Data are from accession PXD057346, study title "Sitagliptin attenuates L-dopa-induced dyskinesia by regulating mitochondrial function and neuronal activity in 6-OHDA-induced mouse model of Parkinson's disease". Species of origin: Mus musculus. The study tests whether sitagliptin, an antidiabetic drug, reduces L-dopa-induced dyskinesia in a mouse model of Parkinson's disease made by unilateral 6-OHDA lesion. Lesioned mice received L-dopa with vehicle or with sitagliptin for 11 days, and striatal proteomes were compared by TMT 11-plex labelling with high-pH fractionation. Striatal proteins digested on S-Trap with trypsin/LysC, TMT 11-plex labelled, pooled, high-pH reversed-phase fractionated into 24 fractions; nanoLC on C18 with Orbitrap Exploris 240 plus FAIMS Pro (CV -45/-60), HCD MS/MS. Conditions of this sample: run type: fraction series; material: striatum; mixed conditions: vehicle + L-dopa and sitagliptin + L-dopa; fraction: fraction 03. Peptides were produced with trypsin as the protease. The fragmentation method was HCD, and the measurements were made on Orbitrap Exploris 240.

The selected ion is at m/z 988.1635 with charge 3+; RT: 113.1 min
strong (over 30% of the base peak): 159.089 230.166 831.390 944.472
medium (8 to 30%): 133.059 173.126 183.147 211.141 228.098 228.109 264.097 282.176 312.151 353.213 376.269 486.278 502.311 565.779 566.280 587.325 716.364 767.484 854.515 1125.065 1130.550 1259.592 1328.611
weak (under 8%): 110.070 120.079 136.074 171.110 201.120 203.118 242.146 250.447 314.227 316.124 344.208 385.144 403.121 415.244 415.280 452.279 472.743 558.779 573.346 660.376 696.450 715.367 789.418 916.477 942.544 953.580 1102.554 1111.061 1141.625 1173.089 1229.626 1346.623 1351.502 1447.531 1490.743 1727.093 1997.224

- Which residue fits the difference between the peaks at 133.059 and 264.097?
  The gap comes to 131.038. The residue that fits is methionine (M), residue mass 131.040.

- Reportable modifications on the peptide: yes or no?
  Yes, the peptide is modified: a TMT 6/10/11-plex tag on the N-terminus and a TMT 6/10/11-plex tag on K17.

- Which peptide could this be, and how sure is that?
  [TMT6plex]-NAATEDLWESLESASGK[TMT6plex]PIAAVMN
Assignment confidence: near certain, 99%

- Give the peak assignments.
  {"944.47": "b7", "831.39": "b6", "159.09": "Imm-W", "230.17": "whole tag", "1130.55": "b8", "264.10": "y2", "486.28": "b3", "587.33": "b4", "1259.59": "b9", "133.06": "y1", "353.21": "int. PIAA", "282.18": "int. PIA", "1328.61": "b10-18", "183.15": "int. PI-28", "211.14": "int. PI", "716.36": "b5", "502.31": "int. SGK[TMT6plex]", "173.13": "int. SL-28", "415.24": "b2", "316.12": "int. WE", "573.35": "int. ASGK[TMT6plex]", "1229.63": "b19^2", "1346.62": "b10", "452.28": "int. PIAAV", "415.28": "int. GK[TMT6plex]", "344.21": "b1", "715.37": "y7", "1102.55": "a8", "171.11": "int. AV", "916.48": "a7", "242.15": "int. AAV", "201.12": "int. SL", "1173.09": "b18^2"}

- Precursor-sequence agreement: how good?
  Error in ppm: -15.9 (calculated m/z 988.1793).